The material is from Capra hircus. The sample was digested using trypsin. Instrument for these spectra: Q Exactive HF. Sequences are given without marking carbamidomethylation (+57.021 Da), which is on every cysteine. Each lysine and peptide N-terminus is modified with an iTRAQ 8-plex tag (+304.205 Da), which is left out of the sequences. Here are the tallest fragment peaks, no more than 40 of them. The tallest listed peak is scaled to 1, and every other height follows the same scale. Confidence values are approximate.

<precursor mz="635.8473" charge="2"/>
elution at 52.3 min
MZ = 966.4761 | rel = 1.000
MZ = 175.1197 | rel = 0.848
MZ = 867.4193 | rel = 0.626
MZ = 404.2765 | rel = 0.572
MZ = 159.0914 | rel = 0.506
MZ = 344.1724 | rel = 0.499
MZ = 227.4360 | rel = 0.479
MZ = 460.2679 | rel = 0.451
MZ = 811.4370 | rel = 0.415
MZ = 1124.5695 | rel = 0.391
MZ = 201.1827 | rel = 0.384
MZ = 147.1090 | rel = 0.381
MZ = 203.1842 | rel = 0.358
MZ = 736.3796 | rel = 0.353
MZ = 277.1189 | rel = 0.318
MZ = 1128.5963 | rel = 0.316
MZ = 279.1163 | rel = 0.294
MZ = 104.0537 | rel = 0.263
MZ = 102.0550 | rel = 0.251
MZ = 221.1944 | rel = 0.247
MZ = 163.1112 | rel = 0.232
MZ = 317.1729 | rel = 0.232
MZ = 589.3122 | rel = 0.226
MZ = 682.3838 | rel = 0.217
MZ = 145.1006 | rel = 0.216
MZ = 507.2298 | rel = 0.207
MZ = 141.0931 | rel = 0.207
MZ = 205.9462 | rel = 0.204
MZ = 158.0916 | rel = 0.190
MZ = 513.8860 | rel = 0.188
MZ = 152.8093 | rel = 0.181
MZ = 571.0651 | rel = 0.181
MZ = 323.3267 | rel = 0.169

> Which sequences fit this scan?
1) VMFEVWR (firm)

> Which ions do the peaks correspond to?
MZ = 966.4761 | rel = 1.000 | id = unknown
MZ = 175.1197 | rel = 0.848 | id = y1
MZ = 867.4193 | rel = 0.626 | id = y6
MZ = 404.2765 | rel = 0.572 | id = b1
MZ = 159.0914 | rel = 0.506 | id = imm. W
MZ = 344.1724 | rel = 0.499 | id = y2-17
MZ = 227.4360 | rel = 0.479 | id = unknown
MZ = 460.2679 | rel = 0.451 | id = y3
MZ = 811.4370 | rel = 0.415 | id = b4
MZ = 1124.5695 | rel = 0.391 | id = unknown
MZ = 201.1827 | rel = 0.384 | id = unknown
MZ = 147.1090 | rel = 0.381 | id = unknown
MZ = 203.1842 | rel = 0.358 | id = unknown
MZ = 736.3796 | rel = 0.353 | id = y5
MZ = 277.1189 | rel = 0.318 | id = internal FE
MZ = 1128.5963 | rel = 0.316 | id = unknown
MZ = 279.1163 | rel = 0.294 | id = internal MF
MZ = 104.0537 | rel = 0.263 | id = imm. M
MZ = 102.0550 | rel = 0.251 | id = imm. E
MZ = 221.1944 | rel = 0.247 | id = unknown
MZ = 163.1112 | rel = 0.232 | id = unknown
MZ = 317.1729 | rel = 0.232 | id = unknown
MZ = 589.3122 | rel = 0.226 | id = y4
MZ = 682.3838 | rel = 0.217 | id = b3
MZ = 145.1006 | rel = 0.216 | id = unknown
MZ = 507.2298 | rel = 0.207 | id = internal MFEV
MZ = 141.0931 | rel = 0.207 | id = unknown
MZ = 205.9462 | rel = 0.204 | id = unknown
MZ = 158.0916 | rel = 0.190 | id = y1-17
MZ = 513.8860 | rel = 0.188 | id = unknown
MZ = 152.8093 | rel = 0.181 | id = unknown
MZ = 571.0651 | rel = 0.181 | id = unknown
MZ = 323.3267 | rel = 0.169 | id = unknown

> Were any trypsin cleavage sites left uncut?
No site was missed.

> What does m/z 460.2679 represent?
The identity of the m/z 460.2679 peak is y3: the last 3 residues (VWR), charge 1+.